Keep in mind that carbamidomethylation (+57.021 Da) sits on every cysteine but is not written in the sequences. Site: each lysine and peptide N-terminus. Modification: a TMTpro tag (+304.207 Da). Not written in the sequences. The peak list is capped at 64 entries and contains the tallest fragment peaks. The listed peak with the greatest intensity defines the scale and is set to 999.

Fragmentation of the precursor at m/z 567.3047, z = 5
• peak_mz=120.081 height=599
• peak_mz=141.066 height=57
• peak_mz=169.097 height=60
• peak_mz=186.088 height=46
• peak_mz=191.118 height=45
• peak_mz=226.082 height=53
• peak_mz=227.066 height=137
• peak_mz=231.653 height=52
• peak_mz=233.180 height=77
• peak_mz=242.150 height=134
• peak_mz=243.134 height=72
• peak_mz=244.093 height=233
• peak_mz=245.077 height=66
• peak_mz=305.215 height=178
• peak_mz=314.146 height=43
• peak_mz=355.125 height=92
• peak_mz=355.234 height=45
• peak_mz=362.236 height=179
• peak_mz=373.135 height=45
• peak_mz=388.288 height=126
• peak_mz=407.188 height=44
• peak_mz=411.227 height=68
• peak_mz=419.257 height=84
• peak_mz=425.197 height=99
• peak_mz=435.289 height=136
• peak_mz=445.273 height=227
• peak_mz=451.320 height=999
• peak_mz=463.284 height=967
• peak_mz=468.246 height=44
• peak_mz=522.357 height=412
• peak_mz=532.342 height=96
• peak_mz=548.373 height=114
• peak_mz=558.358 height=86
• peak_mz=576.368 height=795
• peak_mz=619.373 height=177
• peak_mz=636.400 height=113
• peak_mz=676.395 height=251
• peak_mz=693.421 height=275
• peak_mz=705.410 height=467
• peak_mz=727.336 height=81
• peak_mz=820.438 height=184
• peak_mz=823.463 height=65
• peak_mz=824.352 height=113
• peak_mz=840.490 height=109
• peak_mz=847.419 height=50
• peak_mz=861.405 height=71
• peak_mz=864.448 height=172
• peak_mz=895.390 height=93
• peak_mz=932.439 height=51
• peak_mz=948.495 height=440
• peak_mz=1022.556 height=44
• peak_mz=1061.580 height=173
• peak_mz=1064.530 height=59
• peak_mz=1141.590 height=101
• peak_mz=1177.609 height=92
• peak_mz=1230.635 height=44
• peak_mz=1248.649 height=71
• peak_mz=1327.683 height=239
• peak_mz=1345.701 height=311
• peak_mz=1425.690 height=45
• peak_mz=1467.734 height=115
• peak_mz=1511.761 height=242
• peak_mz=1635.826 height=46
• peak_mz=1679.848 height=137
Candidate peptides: {"GTLEDQIIQANPALEAFGNAK + an aluminium ion in place of three protons (+23.958 Da) (site open)": "good"}
Neutral mass: 2831.487 Da
Interpreted peaks: imm. F at 120.081; internal PA at 169.097; internal AN at 186.088; internal ED-H2O at 227.066; internal QI at 242.150; internal LE at 243.134; internal DQ at 244.093; internal ED at 245.077; tag ion at 305.215; internal QAN at 314.146; internal EDQ-H2O at 355.125; internal QII at 355.234; b1 at 362.236; internal EDQ at 373.135; a2 at 435.289; b2-H2O at 445.273; y1 at 451.320; b2 at 463.284; y2 at 522.357; a3 at 548.373; b3-H2O at 558.358; b3 at 576.368; y3-NH3 at 619.373; y3 at 636.400; y4-NH3 at 676.395; y4 at 693.421; b4 at 705.410; b5 at 820.438; y5-NH3 at 823.463; y5 at 840.490; b6 at 948.495; b7 at 1061.580; y7 at 1064.530; y8 at 1177.609; y9-H2O at 1230.635; y9 at 1248.649; y10-H2O at 1327.683; y10 at 1345.701

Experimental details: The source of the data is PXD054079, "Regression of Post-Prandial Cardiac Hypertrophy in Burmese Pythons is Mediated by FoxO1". Organism of origin: Python bivittatus. Sample details: material: heart ventricle tissue; mixed: pooled feeding timepoints (TMT multiplex). Peptides were produced with trypsin as the protease. Instrument used: Q Exactive HF-X. Note that fragments of known charge are reported as if singly charged.